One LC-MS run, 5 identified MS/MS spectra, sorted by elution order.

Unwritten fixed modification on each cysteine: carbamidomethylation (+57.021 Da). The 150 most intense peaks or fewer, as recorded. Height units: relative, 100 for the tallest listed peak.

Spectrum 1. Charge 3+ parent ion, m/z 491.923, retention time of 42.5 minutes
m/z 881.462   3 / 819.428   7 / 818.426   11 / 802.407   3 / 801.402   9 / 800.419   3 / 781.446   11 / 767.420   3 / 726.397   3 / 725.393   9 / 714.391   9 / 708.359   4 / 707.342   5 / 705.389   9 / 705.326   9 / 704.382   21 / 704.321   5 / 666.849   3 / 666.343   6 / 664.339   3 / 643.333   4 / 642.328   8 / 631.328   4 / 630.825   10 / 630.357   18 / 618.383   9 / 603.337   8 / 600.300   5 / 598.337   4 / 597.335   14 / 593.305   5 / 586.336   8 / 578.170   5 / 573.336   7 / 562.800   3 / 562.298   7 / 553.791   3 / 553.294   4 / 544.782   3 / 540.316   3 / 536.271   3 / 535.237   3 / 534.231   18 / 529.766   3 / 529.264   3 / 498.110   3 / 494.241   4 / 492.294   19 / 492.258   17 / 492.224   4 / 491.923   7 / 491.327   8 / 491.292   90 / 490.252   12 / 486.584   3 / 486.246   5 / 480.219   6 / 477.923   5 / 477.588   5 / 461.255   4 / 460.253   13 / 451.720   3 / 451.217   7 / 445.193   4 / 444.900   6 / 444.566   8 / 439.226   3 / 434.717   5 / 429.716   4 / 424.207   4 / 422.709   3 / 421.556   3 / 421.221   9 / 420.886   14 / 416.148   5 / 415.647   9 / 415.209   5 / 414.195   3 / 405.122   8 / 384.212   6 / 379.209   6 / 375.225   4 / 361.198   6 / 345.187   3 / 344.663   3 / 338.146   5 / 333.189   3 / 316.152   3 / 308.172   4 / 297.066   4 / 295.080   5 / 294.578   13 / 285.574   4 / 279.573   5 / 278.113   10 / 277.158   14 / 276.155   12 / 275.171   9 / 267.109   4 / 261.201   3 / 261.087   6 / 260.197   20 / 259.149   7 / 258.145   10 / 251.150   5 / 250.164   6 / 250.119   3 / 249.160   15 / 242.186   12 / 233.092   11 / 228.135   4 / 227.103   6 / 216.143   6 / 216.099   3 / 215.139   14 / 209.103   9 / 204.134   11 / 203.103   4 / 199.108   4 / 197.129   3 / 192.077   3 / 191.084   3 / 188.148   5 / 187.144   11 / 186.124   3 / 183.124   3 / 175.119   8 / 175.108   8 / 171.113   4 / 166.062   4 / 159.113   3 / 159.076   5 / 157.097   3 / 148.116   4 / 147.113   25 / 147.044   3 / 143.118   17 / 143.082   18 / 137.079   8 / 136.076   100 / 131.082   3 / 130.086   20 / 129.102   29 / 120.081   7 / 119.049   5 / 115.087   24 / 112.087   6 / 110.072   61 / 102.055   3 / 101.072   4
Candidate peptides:
1. [Carbamyl]-VAHEINHGIGQAGK	firm, 99%
Formula: C62H100N22O20
Intensity explained: 33%
Labelled peaks:
101.072  Q immonium
102.055  E immonium
110.072  H immonium
115.087  a1
129.102  y1-H2O
130.086  y1-NH3
143.082  b1
147.113  y1
148.116  y1 M+1
186.124  a2
204.134  y2
228.135  int GIG
258.145  y3-NH3
275.171  y3
308.172  int HGI
338.146  int AHE
384.212  y8 2+
414.195  b7-NH3 2+
420.886  y12 3+
421.221  y12 3+ M+1
421.556  y12 3+ M+2
422.709  b7 2+
444.566  y13 3+
444.900  y13 3+ M+1
451.217  b8 2+
451.720  b8 2+ M+1
460.253  y5
461.255  y5 M+1
480.219  b4
486.246  parent-NH3 3+
486.584  parent-NH3 3+ M+1
491.923  parent 3+
536.271  b10 2+
553.294  y11-H2O 2+
553.791  y11-H2O 2+ M+1
562.298  y11 2+
562.800  y11 2+ M+1
573.336  y6
593.305  b5
600.300  b11 2+
630.357  y7
630.825  y12 2+
631.328  y12 2+ M+1
666.343  y13 2+
666.849  y13 2+ M+1
707.342  b6
767.420  y8
881.462  y9

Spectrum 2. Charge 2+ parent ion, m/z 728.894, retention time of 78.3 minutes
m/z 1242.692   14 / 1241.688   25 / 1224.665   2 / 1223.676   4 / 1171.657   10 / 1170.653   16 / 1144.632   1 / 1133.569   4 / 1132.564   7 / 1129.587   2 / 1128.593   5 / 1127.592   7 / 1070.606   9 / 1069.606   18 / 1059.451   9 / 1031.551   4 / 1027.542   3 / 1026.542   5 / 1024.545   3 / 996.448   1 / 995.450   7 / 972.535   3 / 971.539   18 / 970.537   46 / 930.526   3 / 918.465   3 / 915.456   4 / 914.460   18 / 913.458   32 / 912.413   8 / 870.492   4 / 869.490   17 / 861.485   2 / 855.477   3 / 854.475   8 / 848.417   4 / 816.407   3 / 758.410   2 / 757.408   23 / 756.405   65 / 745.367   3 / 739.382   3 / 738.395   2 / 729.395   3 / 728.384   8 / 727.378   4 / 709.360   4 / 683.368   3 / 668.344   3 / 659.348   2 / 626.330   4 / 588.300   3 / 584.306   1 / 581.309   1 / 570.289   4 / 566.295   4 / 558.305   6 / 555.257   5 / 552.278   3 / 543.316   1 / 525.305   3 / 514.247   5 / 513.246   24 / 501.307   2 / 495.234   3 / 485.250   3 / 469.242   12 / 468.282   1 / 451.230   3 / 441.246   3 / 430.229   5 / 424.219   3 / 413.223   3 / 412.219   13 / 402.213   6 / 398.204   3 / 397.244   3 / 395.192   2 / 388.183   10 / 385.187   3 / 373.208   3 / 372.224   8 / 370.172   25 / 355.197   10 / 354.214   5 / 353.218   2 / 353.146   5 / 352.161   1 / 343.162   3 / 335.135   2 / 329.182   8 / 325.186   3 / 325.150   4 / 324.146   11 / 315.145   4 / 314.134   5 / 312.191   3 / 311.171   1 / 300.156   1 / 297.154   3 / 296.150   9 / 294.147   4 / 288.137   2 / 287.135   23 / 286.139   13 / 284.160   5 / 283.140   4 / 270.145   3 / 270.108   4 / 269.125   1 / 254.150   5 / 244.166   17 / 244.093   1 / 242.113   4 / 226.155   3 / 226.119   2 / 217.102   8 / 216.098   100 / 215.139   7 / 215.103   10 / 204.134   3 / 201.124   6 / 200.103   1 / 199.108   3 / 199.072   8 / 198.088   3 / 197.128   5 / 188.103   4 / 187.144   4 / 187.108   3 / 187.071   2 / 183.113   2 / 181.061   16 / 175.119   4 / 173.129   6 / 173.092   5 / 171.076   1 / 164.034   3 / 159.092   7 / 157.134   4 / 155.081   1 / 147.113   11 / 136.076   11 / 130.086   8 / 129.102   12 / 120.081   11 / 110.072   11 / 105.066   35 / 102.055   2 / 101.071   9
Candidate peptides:
1. SQATVTLPTWQPK	firm, 99%
Formula: C66H105N17O20
Intensity explained: 59%
Labelled peaks:
101.071  Q immonium
129.102  y1-H2O
130.086  y1-NH3
147.113  y1
155.081  int AT-H2O
159.092  W immonium
173.092  int AT
173.129  int TV-CO
183.113  int TV-H2O
187.144  int TL-CO
188.103  a2
197.128  int TL-H2O
198.088  b2-H2O
199.072  b2-NH3
199.108  int PT
200.103  int QA
201.124  int TV
215.139  int TL
216.098  b2
217.102  b2 M+1
226.119  int QP
226.155  y2-H2O
244.166  y2
269.125  b3-H2O
270.108  b3-NH3
287.135  b3
288.137  int TW
312.191  int TLP
315.145  int WQ
354.214  y3-H2O
355.197  y3-NH3
370.172  b4-H2O
372.224  y3
373.208  int ATVT
385.187  int PTW
388.183  b4
469.242  b5-H2O
513.246  int PTWQ
514.247  int PTWQ M+1
558.305  y4
570.289  b6-H2O
588.300  b6
659.348  y5
683.368  b7-H2O
738.395  y6-H2O
739.382  y6-NH3
756.405  y6
757.408  y6 M+1
758.410  y6 M+2
869.490  y7
870.492  y7 M+1
970.537  y8
971.539  y8 M+1
972.535  y8 M+2
1069.606  y9
1070.606  y9 M+1
1170.653  y10
1171.657  y10 M+1
1223.676  y11-H2O
1241.688  y11
1242.692  y11 M+1

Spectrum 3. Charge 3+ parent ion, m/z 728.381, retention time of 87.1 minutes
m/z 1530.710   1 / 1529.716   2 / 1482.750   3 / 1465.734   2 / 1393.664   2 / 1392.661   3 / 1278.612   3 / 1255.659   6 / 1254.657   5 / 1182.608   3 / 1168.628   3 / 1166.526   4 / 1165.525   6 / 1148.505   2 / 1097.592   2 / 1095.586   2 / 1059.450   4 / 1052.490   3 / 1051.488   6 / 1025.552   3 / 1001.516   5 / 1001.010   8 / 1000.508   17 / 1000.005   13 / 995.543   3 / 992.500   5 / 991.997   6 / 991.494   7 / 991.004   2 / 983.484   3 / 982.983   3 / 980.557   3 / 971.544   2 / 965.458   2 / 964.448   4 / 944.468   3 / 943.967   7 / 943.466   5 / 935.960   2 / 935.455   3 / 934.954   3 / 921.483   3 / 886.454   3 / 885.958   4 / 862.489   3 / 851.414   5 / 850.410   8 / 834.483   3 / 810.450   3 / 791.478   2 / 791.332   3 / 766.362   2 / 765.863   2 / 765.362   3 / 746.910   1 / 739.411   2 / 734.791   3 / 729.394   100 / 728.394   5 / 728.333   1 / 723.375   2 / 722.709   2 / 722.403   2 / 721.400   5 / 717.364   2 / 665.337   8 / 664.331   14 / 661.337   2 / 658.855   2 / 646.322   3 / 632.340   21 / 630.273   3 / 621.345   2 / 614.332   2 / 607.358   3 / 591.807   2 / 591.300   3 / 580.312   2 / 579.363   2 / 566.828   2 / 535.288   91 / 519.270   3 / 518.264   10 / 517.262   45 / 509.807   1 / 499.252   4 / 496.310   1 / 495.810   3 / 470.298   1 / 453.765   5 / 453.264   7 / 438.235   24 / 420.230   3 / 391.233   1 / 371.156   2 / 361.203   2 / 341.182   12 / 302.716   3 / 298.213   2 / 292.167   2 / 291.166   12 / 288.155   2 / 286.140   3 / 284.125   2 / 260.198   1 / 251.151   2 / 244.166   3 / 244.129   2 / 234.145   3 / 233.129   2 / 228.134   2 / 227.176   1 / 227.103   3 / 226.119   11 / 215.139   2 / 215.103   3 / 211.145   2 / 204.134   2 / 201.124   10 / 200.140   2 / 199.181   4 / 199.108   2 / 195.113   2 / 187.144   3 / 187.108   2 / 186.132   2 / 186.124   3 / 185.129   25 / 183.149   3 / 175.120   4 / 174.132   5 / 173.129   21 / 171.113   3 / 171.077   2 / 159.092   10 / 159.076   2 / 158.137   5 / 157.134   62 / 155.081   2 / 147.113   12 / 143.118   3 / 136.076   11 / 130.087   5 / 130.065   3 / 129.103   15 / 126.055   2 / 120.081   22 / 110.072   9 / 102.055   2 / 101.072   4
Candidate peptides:
1. AILDKLHNLNSNWFPEGSK	firm, 99%
Formula: C99H151N27O29
Intensity explained: 49%
Labelled peaks:
102.055  E immonium
110.072  H immonium
120.081  F immonium
129.103  y1-H2O
130.087  y1-NH3
147.113  y1
157.134  a2
158.137  a2 M+1
159.092  W immonium
185.129  b2
186.132  b2 M+1
199.108  int PE-CO
199.181  int IL-CO
200.140  int NL-CO
227.103  int PE
227.176  int IL
228.134  int NL
234.145  y2
244.129  int DK
251.151  int LH
284.125  int PEG
291.166  y3
292.167  y3 M+1
298.213  b3
371.156  int PEGS
453.264  b8 2+
453.765  b8 2+ M+1
470.298  int ILDK
499.252  y5-H2O
509.807  b9 2+
517.262  y5
518.264  y5 M+1
519.270  y5 M+2
566.828  b10 2+
646.322  y6-H2O
658.855  b12-NH3 2+
664.331  y6
665.337  y6 M+1
722.709  parent-NH3 3+
765.362  y13 2+
765.863  y13 2+ M+1
766.362  y13 2+ M+2
791.478  b7
850.410  y7
851.414  y7 M+1
885.958  y15 2+
886.454  y15 2+ M+1
934.954  y16-NH3 2+
935.455  y16-NH3 2+ M+1
935.960  y16-NH3 2+ M+2
943.466  y16 2+
943.967  y16 2+ M+1
944.468  y16 2+ M+2
964.448  y8
965.458  y8 M+1
991.004  y17-H2O 2+
991.494  y17-NH3 2+
991.997  y17-NH3 2+ M+1
992.500  y17-NH3 2+ M+2
1000.005  y17 2+
1000.508  y17 2+ M+1
1001.010  y17 2+ M+2
1001.516  y17 2+ M+3
1051.488  y9
1052.490  y9 M+1
1148.505  y10-NH3
1165.525  y10
1166.526  y10 M+1
1278.612  y11
1392.661  y12
1393.664  y12 M+1
1529.716  y13
1530.710  y13 M+1

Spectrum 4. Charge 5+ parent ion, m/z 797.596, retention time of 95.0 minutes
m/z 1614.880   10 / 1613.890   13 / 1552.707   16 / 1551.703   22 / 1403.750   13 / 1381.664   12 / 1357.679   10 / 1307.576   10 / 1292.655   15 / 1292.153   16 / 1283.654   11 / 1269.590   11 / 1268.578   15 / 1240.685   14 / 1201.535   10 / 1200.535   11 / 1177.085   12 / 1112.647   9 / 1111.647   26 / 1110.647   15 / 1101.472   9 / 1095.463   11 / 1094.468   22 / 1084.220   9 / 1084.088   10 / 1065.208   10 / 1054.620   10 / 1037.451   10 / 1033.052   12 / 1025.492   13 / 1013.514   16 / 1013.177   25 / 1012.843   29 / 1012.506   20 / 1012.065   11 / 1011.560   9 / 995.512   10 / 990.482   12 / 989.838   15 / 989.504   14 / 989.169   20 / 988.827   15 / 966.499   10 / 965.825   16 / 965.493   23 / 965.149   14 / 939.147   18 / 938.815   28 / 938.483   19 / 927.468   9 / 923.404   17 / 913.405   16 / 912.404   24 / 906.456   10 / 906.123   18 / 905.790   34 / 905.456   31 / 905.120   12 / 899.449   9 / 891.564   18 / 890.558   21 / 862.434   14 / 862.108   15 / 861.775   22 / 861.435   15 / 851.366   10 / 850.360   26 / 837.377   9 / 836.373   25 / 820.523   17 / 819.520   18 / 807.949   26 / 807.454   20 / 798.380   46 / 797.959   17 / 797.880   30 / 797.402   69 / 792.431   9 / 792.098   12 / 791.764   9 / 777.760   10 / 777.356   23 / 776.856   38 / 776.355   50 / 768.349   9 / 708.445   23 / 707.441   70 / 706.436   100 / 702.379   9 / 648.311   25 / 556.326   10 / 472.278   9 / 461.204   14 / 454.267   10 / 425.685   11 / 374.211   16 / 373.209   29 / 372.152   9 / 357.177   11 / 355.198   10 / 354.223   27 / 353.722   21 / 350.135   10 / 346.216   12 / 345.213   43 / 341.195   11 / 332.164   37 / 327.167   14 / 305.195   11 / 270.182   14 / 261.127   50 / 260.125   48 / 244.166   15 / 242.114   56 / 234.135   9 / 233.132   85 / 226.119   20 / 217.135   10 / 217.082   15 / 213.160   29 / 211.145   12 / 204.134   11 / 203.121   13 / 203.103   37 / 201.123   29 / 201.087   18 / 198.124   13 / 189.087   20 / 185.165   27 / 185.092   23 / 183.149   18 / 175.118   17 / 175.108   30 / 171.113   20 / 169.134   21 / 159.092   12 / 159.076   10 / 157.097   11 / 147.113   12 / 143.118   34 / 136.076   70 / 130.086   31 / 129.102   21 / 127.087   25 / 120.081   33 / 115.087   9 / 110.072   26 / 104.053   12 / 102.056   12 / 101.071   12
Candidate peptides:
1. M[Oxidation]IAETSSGGVAANDVIVHITLHSLPFGGVGNSGMGSYHGK	good, 90%
Formula: C172H271N49O56S2
Intensity explained: 31%
Labelled peaks:
102.056  E immonium
104.053  M immonium
110.072  H immonium
120.081  F immonium
129.102  y1-H2O
130.086  y1-NH3
136.076  Y immonium
147.113  y1
204.134  y2
233.132  a2
234.135  a2 M+1
261.127  b2
332.164  b3
341.195  y3
372.152  int AAND
461.204  b4
648.311  y6
776.355  y16 2+
776.856  y16 2+ M+1
777.356  y16 2+ M+2
836.373  y8
837.377  y8 M+1
850.360  b9
851.366  b9 M+1
923.404  y9
965.149  y28 3+
988.827  y29 3+
989.169  y29 3+ M+1
989.504  y29 3+ M+2
989.838  y29 3+ M+3
1012.506  y30 3+
1012.843  y30 3+ M+1
1013.177  y30 3+ M+2
1013.514  y30 3+ M+3
1037.451  y10
1094.468  y11
1095.463  y11 M+1
1177.085  y23 2+
1307.576  y14
1551.703  y16
1552.707  y16 M+1

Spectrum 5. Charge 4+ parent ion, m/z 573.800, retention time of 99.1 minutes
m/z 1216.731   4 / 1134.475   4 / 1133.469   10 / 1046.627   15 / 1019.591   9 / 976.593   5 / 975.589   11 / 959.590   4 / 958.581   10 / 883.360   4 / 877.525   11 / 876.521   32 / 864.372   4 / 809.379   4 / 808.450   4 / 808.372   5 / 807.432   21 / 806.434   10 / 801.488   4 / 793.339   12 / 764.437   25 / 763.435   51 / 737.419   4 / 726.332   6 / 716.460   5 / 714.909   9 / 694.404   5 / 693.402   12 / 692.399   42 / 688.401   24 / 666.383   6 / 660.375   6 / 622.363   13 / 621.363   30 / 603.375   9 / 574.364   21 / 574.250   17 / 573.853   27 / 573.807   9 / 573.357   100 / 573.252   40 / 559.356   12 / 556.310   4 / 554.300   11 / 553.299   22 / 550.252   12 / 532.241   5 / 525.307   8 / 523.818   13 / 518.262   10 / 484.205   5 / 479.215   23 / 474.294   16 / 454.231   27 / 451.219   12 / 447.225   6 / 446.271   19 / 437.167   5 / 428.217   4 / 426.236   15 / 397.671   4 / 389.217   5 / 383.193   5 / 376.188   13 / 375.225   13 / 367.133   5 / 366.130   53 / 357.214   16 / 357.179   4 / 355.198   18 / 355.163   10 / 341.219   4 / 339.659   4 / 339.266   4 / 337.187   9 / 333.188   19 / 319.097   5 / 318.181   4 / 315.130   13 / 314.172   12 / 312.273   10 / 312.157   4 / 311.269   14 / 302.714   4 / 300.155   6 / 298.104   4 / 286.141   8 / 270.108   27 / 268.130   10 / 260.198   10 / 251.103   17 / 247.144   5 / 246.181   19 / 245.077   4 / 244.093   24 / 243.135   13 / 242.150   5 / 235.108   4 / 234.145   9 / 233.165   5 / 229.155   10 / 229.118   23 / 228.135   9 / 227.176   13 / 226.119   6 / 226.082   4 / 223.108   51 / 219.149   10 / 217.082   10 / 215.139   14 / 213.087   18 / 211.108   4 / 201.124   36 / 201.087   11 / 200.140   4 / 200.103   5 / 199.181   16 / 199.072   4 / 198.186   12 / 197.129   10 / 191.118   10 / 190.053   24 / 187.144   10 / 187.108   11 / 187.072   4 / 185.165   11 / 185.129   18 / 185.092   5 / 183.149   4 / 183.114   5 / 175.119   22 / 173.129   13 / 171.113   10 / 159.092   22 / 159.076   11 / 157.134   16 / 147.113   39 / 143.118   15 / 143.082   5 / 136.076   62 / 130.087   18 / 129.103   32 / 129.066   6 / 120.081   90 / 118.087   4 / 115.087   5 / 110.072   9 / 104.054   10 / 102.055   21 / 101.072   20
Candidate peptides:
1. SYDIAQDAPDGLAVLAAFVEVK	firm, 99%
Formula: C104H162N24O34
Intensity explained: 58%
Labelled peaks:
101.072  Q immonium
102.055  E immonium
115.087  int AA-CO
120.081  F immonium
129.103  y1-H2O
130.087  y1-NH3
136.076  Y immonium
143.082  int AA
143.118  int GL-CO
147.113  y1
157.134  int IA-CO
159.076  int DA-CO
171.113  int GL
185.092  int PD-CO
185.129  int IA
187.072  int DA
200.103  int AQ
201.124  int DI-CO
213.087  int PD
219.149  int FV-CO
223.108  a2
229.118  int DI
229.155  y2-NH3
242.150  int GLA
244.093  int QD
246.181  y2
247.144  int FV
251.103  b2
270.108  int PDG
286.141  int DGL
300.155  int DIA
315.130  int AQD
318.181  int AFV
341.219  int GLAV
357.179  int DGLA
357.214  y3-H2O
366.130  b3
367.133  b3 M+1
375.225  y3
376.188  int FVE
383.193  int PDGL
389.217  int AAFV
428.217  int DIAQ
447.225  int AFVE
451.219  a4
454.231  int PDGLA
474.294  y4
479.215  b4
523.818  y10 2+
532.241  b5-H2O
550.252  b5
553.299  int PDGLAV
554.300  int PDGLAV M+1
621.363  y5
622.363  y5 M+1
666.383  y13 2+
692.399  y6
693.402  y6 M+1
694.404  y6 M+2
714.909  y14 2+
763.435  y7
764.437  y7 M+1
793.339  b7
864.372  b8
876.521  y8
877.525  y8 M+1
975.589  y9
976.593  y9 M+1
1046.627  y10
1133.469  b11
1134.475  b11 M+1
1216.731  y12

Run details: The sample was obtained from Homo sapiens. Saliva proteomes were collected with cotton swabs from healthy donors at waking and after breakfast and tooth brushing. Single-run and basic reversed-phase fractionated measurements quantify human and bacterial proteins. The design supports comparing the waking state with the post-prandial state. Recorded for this sample: material: saliva; clinical group: healthy; fraction: 1. Proteolytic enzyme: trypsin. Frag. method: HCD.